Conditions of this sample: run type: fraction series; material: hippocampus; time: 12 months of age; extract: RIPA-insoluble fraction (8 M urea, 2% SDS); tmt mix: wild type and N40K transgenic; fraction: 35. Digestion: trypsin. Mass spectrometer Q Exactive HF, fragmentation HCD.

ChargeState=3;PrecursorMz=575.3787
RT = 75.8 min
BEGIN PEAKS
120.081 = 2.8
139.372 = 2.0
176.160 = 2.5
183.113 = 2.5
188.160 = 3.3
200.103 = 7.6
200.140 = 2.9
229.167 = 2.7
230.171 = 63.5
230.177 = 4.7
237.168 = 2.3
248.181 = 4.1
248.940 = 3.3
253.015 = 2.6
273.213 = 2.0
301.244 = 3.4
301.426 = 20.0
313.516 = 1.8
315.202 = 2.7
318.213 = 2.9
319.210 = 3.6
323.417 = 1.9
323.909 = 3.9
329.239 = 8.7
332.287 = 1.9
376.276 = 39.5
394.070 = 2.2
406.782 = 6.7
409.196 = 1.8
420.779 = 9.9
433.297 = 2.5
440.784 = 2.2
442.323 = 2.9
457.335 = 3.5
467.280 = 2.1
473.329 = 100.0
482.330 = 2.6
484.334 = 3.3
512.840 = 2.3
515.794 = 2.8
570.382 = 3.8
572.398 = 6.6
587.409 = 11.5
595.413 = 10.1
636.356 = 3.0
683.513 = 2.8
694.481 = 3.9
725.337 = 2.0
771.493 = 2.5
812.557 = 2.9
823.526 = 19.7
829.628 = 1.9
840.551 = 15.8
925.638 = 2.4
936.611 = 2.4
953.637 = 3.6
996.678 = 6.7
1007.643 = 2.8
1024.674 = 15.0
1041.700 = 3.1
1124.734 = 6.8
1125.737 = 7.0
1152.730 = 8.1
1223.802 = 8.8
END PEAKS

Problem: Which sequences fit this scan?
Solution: (tmt)-LRLVEIAQVPK(tmt)
Probability: 0.99
Competing matches: nothing close

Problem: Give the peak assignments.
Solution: 200.103 int. AQ, 230.171 tag ion, 237.168 y2^2, 376.276 y1, 420.779 b5^2, 473.329 y2, 482.330 b2-NH3, 512.840 b7^2, 572.398 y3, 595.413 b3-NH3, 694.481 b4-NH3, 771.493 y5, 812.557 a5, 823.526 b5-NH3, 840.551 b5, 925.638 a6, 936.611 b6-NH3, 953.637 b6, 996.678 a7, 1007.643 b7-NH3, 1024.674 b7, 1124.734 a8, 1125.737 a8 iso1, 1152.730 b8

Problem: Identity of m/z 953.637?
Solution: At m/z 953.637 the ion is b6, which denotes the first 6 residues (LRLVEI), charge 1+.

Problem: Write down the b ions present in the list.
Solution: b5, b6, b7 and b8.

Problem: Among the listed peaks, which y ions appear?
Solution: y1, y2, y3 and y5.